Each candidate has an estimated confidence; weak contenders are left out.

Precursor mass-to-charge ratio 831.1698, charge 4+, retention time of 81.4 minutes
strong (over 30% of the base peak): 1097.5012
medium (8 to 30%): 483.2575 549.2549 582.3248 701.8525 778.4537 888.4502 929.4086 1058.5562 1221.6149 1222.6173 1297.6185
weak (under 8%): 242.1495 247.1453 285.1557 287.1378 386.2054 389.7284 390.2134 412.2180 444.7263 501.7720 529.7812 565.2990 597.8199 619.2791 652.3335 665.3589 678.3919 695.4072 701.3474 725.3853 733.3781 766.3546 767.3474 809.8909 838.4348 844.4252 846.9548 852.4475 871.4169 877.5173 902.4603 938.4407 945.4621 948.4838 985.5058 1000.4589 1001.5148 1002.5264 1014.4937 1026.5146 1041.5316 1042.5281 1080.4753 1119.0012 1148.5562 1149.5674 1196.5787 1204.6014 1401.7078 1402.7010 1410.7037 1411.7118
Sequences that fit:
1. (+42.01)-M(+15.99)KETAEAYLGQPVKHAVITVPAYFNDSQR (90%)
Molecular formula: C148H229N39O46S
Precursor error: +0.0 ppm
Explained intensity: 43%
Backbone bonds with an ion: 10 of 28
Taxon: Homo sapiens
Neutral mass: 3320.650 Da
Order not fixed by the main ion series: M1-A5, E6-H15, A16-V17, F24-D26, S27-R29
Peak labels: 1097.50 (y9); 549.25 (y9^2+); 929.41 (y7); 1297.62 (y11); 390.21 (y3); 1411.71 (y12 isotope); 766.35 (y6); 1410.70 (y12); 619.28 (b5); 1196.58 (y10); 1000.46 (y8); 871.42 (b15^2+); 1080.48 (y9-NH3)

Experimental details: The biological material was derived from Homo sapiens. The sample: material: lung tissue; clinical group: adjacent non-malignant lung tissue; method: nanoLC-MS/MS, Q Exactive Plus, data-dependent, label-free. Digested with trypsin. Peptide fragmentation: HCD.